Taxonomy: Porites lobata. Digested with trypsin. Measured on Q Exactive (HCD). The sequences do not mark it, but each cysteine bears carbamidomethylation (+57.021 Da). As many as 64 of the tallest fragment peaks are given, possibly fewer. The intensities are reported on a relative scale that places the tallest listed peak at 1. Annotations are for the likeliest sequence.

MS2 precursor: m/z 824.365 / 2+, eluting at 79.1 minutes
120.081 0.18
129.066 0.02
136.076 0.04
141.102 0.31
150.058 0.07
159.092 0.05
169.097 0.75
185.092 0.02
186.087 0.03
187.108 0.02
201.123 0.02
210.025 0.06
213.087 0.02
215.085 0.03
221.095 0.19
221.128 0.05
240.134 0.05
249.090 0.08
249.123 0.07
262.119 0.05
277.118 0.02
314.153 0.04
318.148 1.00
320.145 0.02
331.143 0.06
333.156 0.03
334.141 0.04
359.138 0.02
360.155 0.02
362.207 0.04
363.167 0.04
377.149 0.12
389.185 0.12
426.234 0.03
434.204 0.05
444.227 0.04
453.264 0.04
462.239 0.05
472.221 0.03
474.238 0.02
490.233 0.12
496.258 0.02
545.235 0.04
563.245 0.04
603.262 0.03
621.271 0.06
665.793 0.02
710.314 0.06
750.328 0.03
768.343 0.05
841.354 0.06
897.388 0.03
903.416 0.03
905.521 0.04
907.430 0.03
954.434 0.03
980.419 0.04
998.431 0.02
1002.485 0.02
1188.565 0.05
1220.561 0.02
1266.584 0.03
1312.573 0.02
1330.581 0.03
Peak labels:
* 150.058 = y1 +M
* 221.095 = y2 +A
* 318.148 = y3 +P
* 389.185 = y4 +A
* 249.090 = b2 +M[+15.9949]T
* 377.149 = b3 +Q
* 490.233 = b4 +I
* 621.271 = b5 +M
* 768.343 = b6 +F
* 897.388 = b7 +E
* 998.431 = b8 +T
* 1330.581 = b11 +FNA
* 185.092 = b2-CH4SO
* 359.138 = b3-H2O
* 426.234 = b4-CH4SO
* 472.221 = b4-H2O
* 603.262 = b5-H2O
* 750.328 = b6-H2O
* 980.419 = b8-H2O
* 1266.584 = b11-CH4SO
* 1312.573 = b11-H2O
* 462.239 = a4
* 141.102 = AP-CO internal
* 169.097 = AP internal
* 186.087 = NA internal
* 221.128 = TF-CO internal
* 240.134 = APA internal
* 249.123 = TF internal
* 262.119 = FN internal
* 277.118 = FE internal
* 333.156 = FNA internal
* 363.167 = TFN internal
* 434.204 = TFNA internal
* 474.238 = TQIM internal
* 120.081 = imm. F
Candidate sequences: {"M[+15.9949]TQIMFETFNAPAM": "99%"}
Mods: oxidation on M1; Formula: C72H110N16O22S3; Theoretical neutral mass: 1646.7143 Da; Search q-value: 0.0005; Precursor neutral mass: 1646.715 Da